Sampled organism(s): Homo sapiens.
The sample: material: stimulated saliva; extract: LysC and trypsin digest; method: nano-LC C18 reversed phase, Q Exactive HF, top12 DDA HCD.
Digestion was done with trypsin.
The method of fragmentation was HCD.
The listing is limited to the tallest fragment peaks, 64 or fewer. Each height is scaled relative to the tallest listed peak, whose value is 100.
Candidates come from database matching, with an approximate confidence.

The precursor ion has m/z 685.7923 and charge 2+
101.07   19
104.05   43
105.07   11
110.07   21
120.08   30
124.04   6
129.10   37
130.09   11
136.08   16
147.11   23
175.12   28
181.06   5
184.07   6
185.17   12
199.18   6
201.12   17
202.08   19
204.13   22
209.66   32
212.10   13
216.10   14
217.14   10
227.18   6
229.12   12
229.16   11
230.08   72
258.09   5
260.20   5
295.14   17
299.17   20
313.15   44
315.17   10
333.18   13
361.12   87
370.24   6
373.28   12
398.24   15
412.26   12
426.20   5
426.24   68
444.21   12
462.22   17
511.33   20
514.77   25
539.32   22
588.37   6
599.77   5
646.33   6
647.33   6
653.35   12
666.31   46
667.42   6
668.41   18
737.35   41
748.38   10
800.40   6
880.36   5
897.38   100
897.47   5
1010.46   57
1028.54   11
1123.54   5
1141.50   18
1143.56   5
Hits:
1) NDMLC[+57.0215]AGFEEGK (firm, 99%)
Elemental formula: C56H87N15O21S2
Mass error: +4.2 ppm
Backbone bonds with an ion: 9 of 11
Protein: Serine protease 27 (PRSS27, Q9BQR3)
Organism: Homo sapiens
Neutral mass: 1369.570 Da
Identified fragments: 147.11 y1, 204.13 y2, 333.18 y3, 462.22 y4, 666.31 y6, 737.35 y7, 897.38 y8, 1010.46 y9, 1141.50 y10, 230.08 b2, 361.12 b3, 129.10 y1-H2O, 130.09 y1-NH3, 315.17 y3-H2O, 444.21 y4-H2O, 202.08 a2, 104.05 imm(M), 120.08 imm(F)